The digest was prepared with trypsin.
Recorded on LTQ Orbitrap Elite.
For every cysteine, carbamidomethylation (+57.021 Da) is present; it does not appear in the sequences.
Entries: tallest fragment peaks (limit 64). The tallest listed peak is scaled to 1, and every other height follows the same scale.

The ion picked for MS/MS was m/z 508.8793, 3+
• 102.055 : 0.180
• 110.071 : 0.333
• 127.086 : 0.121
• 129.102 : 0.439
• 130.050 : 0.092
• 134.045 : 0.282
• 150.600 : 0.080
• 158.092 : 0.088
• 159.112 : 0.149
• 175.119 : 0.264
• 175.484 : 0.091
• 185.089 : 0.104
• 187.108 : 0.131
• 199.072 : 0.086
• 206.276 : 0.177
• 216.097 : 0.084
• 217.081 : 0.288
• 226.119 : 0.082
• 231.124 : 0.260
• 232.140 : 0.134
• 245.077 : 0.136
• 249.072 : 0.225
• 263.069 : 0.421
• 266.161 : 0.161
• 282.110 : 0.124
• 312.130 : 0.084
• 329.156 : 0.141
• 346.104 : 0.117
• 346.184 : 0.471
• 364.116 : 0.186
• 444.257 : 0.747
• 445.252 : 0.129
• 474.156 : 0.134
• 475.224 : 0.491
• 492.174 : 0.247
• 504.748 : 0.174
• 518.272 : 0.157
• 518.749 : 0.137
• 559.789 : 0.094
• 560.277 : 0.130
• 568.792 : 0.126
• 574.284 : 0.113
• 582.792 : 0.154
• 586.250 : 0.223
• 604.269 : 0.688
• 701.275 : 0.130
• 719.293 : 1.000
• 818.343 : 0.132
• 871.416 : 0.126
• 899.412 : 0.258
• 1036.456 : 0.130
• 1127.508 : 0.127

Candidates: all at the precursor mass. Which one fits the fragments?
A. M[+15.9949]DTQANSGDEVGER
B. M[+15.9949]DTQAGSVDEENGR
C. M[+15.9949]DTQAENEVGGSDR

B, that is, M[+15.9949]DTQAGSVDEENGR. b and y ions matched to peaks: 4 for A, 9 for B and 4 for C.

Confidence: 99%
What each peak is: y1 (175.119); y2 (232.140); y3 (346.184); y4 (475.224); y5 (604.269); y6 (719.293); b2 (263.069); b3 (364.116); b4 (492.174); y1-NH3 (158.092); y3-NH3 (329.156); b2-CH4SO (199.072); b3-H2O (346.104); internal SV-CO (159.112); internal SV (187.108); internal AGS (216.097); internal DT (217.081); internal DE (245.077); imm. E (102.055)